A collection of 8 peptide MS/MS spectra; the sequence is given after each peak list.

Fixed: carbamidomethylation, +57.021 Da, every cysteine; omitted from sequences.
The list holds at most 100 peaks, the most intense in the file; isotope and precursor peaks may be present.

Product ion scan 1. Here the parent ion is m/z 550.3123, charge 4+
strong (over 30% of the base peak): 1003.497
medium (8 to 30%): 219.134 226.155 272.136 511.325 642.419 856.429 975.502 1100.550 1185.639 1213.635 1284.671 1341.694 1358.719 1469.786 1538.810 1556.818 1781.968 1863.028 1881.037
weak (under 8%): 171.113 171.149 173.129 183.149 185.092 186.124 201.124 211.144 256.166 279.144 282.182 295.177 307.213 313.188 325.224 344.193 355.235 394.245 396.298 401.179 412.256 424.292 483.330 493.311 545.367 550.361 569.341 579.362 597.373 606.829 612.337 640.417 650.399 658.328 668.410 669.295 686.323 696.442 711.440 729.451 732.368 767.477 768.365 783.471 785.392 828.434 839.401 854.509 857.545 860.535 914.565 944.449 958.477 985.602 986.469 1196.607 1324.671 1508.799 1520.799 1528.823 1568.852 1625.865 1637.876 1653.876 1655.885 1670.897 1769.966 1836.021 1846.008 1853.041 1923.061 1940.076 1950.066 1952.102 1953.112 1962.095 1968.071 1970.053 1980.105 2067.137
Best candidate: RDEREVAFPIAGKSPKVVSL (confident)
Theoretical neutral mass: 2197.2219 Da
Source protein: Acetyl-CoA hydrolase (acer-1, Q18599)
Position in protein: 24-43
Interpreted peaks: 219.13 is y2 | 545.37 is y5 | 642.42 is y6 | 729.45 is y7 | 857.55 is y8 | 914.57 is y9 | 985.60 is y10 | 493.31 is y10^2 | 272.14 is b2 | 401.18 is b3 | 279.14 is b4^2 | 686.32 is b5 | 785.39 is b6 | 856.43 is b7 | 1003.50 is b8 | 1100.55 is b9 | 1213.64 is b10 | 1284.67 is b11 | 1341.69 is b12 | 1469.79 is b13 | 1556.82 is b14 | 1653.88 is b15 | 1781.97 is b16 | 1881.04 is b17 | 1980.11 is b18 | 2067.14 is b19 | 201.12 is y2-H2O | 711.44 is y7-H2O | 669.30 is b5-NH3 | 768.37 is b6-NH3 | 839.40 is b7-NH3 | 986.47 is b8-NH3 | 1196.61 is b10-NH3 | 1324.67 is b12-NH3 | 1538.81 is b14-H2O | 1863.03 is b17-H2O | 1962.10 is b18-H2O | 658.33 is a5 | 828.43 is a7 | 975.50 is a8 | 1185.64 is a10 | 1528.82 is a14 | 1853.04 is a17 | 1952.10 is a18 | 171.11 is VA internal | 183.15 is PI-CO internal | 185.09 is SP internal | 186.12 is GK internal | 211.14 is PI internal | 226.16 is PK internal | 282.18 is PIA internal | 295.18 is KSP-H2O internal | 313.19 is KSP internal | 325.22 is PKV internal | 344.19 is AGKS internal | 412.26 is SPKV internal | 424.29 is PKVV internal | 511.33 is PKVVS internal | 1953.11 is a18 13C

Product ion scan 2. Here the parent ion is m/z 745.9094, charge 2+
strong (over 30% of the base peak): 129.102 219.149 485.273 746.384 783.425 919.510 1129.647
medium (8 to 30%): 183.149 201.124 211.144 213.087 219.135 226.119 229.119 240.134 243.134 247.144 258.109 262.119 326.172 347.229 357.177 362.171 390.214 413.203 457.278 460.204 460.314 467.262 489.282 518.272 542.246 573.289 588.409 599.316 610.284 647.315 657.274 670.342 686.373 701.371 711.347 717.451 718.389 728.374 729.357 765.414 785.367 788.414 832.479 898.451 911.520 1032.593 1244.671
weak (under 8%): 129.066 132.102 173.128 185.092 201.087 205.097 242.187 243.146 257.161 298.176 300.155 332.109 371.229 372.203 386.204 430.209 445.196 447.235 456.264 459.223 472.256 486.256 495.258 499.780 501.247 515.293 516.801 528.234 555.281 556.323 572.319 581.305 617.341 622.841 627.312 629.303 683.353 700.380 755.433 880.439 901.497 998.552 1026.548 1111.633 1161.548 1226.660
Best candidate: FVDPLSDEKIKSL (confident)
Theoretical neutral mass: 1489.8028 Da
Source protein: NUC153 domain-containing protein (CELE_K07F5.14, Q21298)
Position in protein: 346-358
Interpreted peaks: 132.10 is y1 | 219.14 is y2 | 347.23 is y3 | 460.31 is y4 | 588.41 is y5 | 717.45 is y6 | 832.48 is y7 | 919.51 is y8 | 1032.59 is y9 | 516.80 is y9^2 | 1129.65 is y10 | 1244.67 is y11 | 622.84 is y11^2 | 247.14 is b2 | 362.17 is b3 | 459.22 is b4 | 201.12 is y2-H2O | 901.50 is y8-H2O | 1111.63 is y10-H2O | 556.32 is y10-H2O^2 | 1226.66 is y11-H2O | 219.15 is a2 | 298.18 is PLS internal | 326.17 is DPL internal | 332.11 is SDE internal | 371.23 is EKI internal | 413.20 is DPLS internal | 445.20 is LSDE internal | 460.20 is SDEK internal | 486.26 is DEKI internal | 542.25 is PLSDE internal | 670.34 is PLSDEK internal

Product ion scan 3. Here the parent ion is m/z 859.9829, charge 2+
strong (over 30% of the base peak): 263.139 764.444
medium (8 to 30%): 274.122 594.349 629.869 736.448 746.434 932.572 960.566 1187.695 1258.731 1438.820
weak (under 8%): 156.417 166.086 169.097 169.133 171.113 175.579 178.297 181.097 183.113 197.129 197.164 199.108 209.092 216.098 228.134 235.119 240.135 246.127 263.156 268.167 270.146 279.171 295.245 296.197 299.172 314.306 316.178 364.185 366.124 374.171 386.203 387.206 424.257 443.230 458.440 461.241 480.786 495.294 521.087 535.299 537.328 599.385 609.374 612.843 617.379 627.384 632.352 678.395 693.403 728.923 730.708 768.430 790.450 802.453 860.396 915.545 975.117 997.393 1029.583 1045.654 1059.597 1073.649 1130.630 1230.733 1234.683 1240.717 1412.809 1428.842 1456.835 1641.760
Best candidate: KTNLGLHPVLNAPTPF (confident)
Theoretical neutral mass: 1717.9515 Da
Source protein: D-2-hydroxyglutarate dehydrogenase, mitochondrial (dhgd-1, G5EE46)
Position in protein: 291-306
Interpreted peaks: 166.09 is y1 | 263.14 is y2 | 364.19 is y3 | 461.24 is y4 | 627.38 is b6 | 764.44 is b7 | 960.57 is b9 | 480.79 is b9^2 | 1073.65 is b10 | 537.33 is b10^2 | 1187.70 is b11 | 594.35 is b11^2 | 1258.73 is b12 | 629.87 is b12^2 | 678.40 is b13^2 | 1456.84 is b14 | 728.92 is b14^2 | 443.23 is y4-H2O | 609.37 is b6-H2O | 746.43 is b7-H2O | 1240.72 is b12-H2O | 1438.82 is b14-H2O | 599.39 is a6 | 736.45 is a7 | 932.57 is a9 | 1045.65 is a10 | 1230.73 is a12 | 1428.84 is a14 | 169.10 is AP internal | 169.13 is PV-CO internal | 171.11 is LG internal | 181.10 is PT-H2O internal | 197.13 is PV internal | 199.11 is PT internal | 216.10 is TN internal | 228.13 is NL internal | 235.12 is HP internal | 270.15 is APT internal | 299.17 is LNA internal | 386.20 is TNLG internal | 424.26 is PVLN internal | 495.29 is PVLNA internal

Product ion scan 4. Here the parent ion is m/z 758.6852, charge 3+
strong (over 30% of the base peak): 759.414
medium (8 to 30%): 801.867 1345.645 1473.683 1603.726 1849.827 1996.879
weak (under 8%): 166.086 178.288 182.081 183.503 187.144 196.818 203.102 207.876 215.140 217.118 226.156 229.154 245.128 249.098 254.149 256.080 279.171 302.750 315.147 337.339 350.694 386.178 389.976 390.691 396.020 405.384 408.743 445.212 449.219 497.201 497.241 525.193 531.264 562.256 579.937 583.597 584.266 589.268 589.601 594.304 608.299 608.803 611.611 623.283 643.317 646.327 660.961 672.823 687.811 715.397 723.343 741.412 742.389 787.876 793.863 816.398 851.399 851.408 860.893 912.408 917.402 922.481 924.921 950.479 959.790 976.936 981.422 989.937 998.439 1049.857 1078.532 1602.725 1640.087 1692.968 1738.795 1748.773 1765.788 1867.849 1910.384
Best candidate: RNDKEHAVQHEEEYTELF (confident)
Theoretical neutral mass: 2273.0349 Da
Source protein: Propionyl-CoA carboxylase beta chain, mitochondrial (pccb-1, Q20676)
Position in protein: 470-487
Interpreted peaks: 166.09 is y1 | 279.17 is y2 | 386.18 is b3 | 643.32 is b5 | 390.69 is b6^2 | 851.41 is b7 | 950.48 is b8 | 1078.53 is b9 | 608.30 is b10^2 | 672.82 is b11^2 | 1473.68 is b12 | 1602.73 is b13 | 801.87 is b13^2 | 1765.79 is b14 | 998.44 is b16^2 | 497.24 is b4-NH3 | 531.26 is b9-NH3^2 | 1748.77 is b14-NH3 | 924.92 is b15-H2O^2 | 989.94 is b16-NH3^2 | 922.48 is a8 | 525.19 is HEEE internal

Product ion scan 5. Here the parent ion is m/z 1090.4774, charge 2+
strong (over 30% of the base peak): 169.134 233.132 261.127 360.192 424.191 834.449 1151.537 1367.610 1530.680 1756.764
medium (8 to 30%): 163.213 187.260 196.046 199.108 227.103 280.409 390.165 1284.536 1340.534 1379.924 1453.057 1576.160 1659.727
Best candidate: M(ox)IYPEYTDSDDVRNIEGF (probable)
Theoretical neutral mass: 2178.9416 Da
Source protein: Acyl-CoA dehydrogenase family member 9, mitochondrial (acdh-13, H2KYN3)
Position in protein: 67-84
Interpreted peaks: 834.45 is y7 | 1151.54 is y10 | 1367.61 is y12 | 1530.68 is y13 | 1659.73 is y14 | 1756.76 is y15 | 261.13 is b2 | 424.19 is b3 | 360.19 is b3-CH4SO | 233.13 is a2 | 199.11 is PE-CO internal | 227.10 is PE internal | 390.17 is YPE internal

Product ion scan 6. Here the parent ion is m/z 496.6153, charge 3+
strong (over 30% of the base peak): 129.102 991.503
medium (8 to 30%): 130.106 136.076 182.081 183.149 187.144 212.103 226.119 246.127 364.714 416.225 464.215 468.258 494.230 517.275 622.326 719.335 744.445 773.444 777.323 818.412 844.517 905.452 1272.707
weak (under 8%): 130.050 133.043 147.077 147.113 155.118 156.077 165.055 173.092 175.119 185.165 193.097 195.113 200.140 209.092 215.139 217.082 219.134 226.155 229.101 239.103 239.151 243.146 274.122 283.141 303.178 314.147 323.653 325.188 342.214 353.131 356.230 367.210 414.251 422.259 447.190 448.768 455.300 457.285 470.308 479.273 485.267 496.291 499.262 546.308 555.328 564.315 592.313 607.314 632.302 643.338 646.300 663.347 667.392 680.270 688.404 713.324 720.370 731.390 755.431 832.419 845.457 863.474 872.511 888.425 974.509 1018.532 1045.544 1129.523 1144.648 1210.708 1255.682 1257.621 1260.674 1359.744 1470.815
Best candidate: KVNKIGQGAKPQGY (confident)
Theoretical neutral mass: 1486.8256 Da
Source protein: G domain-containing protein (C18B2.5, H2KYV3)
Position in protein: 360-373
Interpreted peaks: 182.08 is y1 | 239.10 is y2 | 464.22 is y4 | 592.31 is y5 | 663.35 is y6 | 720.37 is y7 | 905.45 is y9 | 1018.53 is y10 | 1260.67 is y12 | 1359.74 is y13 | 342.21 is b3 | 470.31 is b4 | 448.77 is b9^2 | 447.19 is y4-NH3 | 888.43 is y9-NH3 | 622.33 is y12-NH3^2 | 325.19 is b3-NH3 | 136.08 is immonium Y

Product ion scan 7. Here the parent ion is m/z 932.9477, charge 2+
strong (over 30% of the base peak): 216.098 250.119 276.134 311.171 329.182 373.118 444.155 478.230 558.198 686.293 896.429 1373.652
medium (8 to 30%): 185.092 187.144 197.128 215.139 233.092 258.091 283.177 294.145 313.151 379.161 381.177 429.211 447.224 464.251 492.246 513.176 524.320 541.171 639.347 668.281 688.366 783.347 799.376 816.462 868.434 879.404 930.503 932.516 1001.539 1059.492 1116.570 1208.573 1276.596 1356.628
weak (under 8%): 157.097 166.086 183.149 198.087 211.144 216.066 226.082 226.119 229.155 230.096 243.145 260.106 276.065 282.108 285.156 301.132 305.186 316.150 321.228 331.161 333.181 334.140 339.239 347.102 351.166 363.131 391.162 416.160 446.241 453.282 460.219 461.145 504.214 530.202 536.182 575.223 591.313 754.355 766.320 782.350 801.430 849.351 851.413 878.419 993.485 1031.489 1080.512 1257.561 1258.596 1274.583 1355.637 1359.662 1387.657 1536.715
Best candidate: LTNYPCDANKPIPSQF (confident)
Theoretical neutral mass: 1863.8825 Da
Source protein: Domain of unknown function DX domain-containing protein (CELE_T10E9.4, O01600)
Position in protein: 468-483
Interpreted peaks: 166.09 is y1 | 294.15 is y2 | 381.18 is y3 | 478.23 is y4 | 591.31 is y5 | 688.37 is y6 | 816.46 is y7 | 930.50 is y8 | 1001.54 is y9 | 1116.57 is y10 | 1276.60 is y11 | 1373.65 is y12 | 1536.72 is y13 | 215.14 is b2 | 329.18 is b3 | 492.25 is b4 | 1274.58 is b11 | 1387.66 is b12 | 276.13 is y2-H2O | 460.22 is y4-H2O | 1258.60 is y11-H2O | 1355.64 is y12-H2O | 1356.63 is y12-NH3 | 197.13 is b2-H2O | 311.17 is b3-H2O | 1257.56 is b11-NH3 | 187.14 is a2 | 464.25 is a4 | 313.15 is PSQ internal | 339.24 is KPI internal | 347.10 is CDA internal | 373.12 is PCD internal | 379.16 is TNY internal | 429.21 is DANK internal | 444.16 is PCDA internal | 453.28 is NKPI internal | 461.15 is CDAN internal | 536.18 is YPCD internal | 558.20 is PCDAN internal | 686.29 is PCDANK internal

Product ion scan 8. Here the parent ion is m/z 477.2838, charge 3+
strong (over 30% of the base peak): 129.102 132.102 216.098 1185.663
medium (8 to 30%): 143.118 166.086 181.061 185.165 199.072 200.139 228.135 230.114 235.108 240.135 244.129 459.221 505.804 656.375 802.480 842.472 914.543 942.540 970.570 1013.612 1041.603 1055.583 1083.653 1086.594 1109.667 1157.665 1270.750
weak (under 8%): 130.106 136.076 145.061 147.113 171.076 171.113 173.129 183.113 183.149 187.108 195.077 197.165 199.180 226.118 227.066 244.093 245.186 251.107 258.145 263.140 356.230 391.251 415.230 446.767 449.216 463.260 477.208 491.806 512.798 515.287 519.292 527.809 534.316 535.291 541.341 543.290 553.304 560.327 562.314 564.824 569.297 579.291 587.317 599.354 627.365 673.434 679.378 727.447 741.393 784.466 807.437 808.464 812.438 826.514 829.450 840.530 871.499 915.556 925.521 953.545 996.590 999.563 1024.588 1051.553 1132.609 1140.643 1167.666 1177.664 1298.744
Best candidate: SQKDKKNLVSGIL (confident)
Theoretical neutral mass: 1428.8300 Da
Source protein: Glutamate dehydrogenase (gdh-1, Q23621)
Position in protein: 72-84
Interpreted peaks: 132.10 is y1 | 245.19 is y2 | 216.10 is b2 | 459.22 is b4 | 230.11 is b4^2 | 587.32 is b5 | 829.45 is b7 | 415.23 is b7^2 | 942.54 is b8 | 1041.60 is b9 | 564.82 is b10^2 | 1185.66 is b11 | 1298.74 is b12 | 199.07 is b2-NH3 | 463.26 is b8-NH3^2 | 1024.59 is b9-NH3 | 512.80 is b9-NH3^2 | 914.54 is a8 | 1013.61 is a9 | 1157.67 is a11 | 1270.75 is a12 | 226.12 is VSG-H2O internal | 240.14 is SGI-H2O internal | 244.13 is VSG internal | 258.15 is SGI internal | 356.23 is KNL internal

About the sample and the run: Origin (species): Caenorhabditis elegans. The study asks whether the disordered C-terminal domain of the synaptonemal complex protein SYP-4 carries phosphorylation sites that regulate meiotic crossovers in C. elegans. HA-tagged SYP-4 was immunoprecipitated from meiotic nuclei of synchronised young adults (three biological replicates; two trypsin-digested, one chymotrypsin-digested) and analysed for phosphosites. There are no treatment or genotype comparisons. The protein sample was treated with chymotrypsin for digestion.